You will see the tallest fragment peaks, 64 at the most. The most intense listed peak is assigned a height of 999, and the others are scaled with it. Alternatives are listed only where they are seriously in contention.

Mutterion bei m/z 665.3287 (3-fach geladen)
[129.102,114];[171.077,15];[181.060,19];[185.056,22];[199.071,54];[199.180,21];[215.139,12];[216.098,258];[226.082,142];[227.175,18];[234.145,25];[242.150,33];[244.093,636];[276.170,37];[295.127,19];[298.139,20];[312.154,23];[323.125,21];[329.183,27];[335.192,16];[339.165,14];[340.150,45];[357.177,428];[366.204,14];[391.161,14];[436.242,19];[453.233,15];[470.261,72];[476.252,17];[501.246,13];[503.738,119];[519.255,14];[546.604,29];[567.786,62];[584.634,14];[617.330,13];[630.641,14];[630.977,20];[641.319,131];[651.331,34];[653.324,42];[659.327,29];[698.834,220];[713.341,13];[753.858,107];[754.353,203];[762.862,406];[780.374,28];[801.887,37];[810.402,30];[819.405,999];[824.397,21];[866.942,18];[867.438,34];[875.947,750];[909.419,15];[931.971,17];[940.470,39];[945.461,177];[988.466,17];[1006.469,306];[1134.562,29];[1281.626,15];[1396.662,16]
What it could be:
1) NEILQDFKPEESQTTSK (near certain)
Modifications: none; Chemical formula: C85H136N22O33; Calculated mass: 1992.9640 Da; Error: +0.1 ppm; Explained intensity: 90%; Precursor neutral mass: 1992.964 Da; Residues the ladder does not order: S12-Q13, S16-K17
What each peak is:
[129.102,114] "y1-H2O";[171.077,15] "?";[181.060,19] "?";[185.056,22] "?";[199.071,54] "?";[199.180,21] "int. IL-CO";[215.139,12] "?";[216.098,258] "a2";[226.082,142] "b2-H2O";[227.175,18] "int. IL";[234.145,25] "y2";[242.150,33] "int. LQ";[244.093,636] "b2";[276.170,37] "int. FK";[295.127,19] "?";[298.139,20] "?";[312.154,23] "?";[323.125,21] "?";[329.183,27] "a3";[335.192,16] "y3";[339.165,14] "b3-H2O";[340.150,45] "b3-NH3";[357.177,428] "b3";[366.204,14] "?";[391.161,14] "int. QDF";[436.242,19] "y4";[453.233,15] "b4-NH3";[470.261,72] "b4";[476.252,17] "?";[501.246,13] "?";[503.738,119] "y9²⁺";[519.255,14] "int. QDFK";[546.604,29] "y14³⁺";[567.786,62] "y10²⁺";[584.634,14] "?";[617.330,13] "?";[630.641,14] "?";[630.977,20] "?";[641.319,131] "y11²⁺";[651.331,34] "y6";[653.324,42] "?";[659.327,29] "precursor-H2O³⁺";[698.834,220] "y12²⁺";[713.341,13] "b6";[753.858,107] "y13-H2O²⁺";[754.353,203] "y13-NH3²⁺";[762.862,406] "y13²⁺";[780.374,28] "y7";[801.887,37] "?";[810.402,30] "y14-H2O²⁺";[819.405,999] "y14²⁺";[824.397,21] "?";[866.942,18] "y15-H2O²⁺";[867.438,34] "y15-NH3²⁺";[875.947,750] "y15²⁺";[909.419,15] "y8";[931.971,17] "?";[940.470,39] "y16²⁺";[945.461,177] "?";[988.466,17] "y9-H2O";[1006.469,306] "y9";[1134.562,29] "y10";[1281.626,15] "y11";[1396.662,16] "y12"

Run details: Conditions of this sample: run type: standard. Fragmentation by HCD. Sample: chemically synthesised peptides.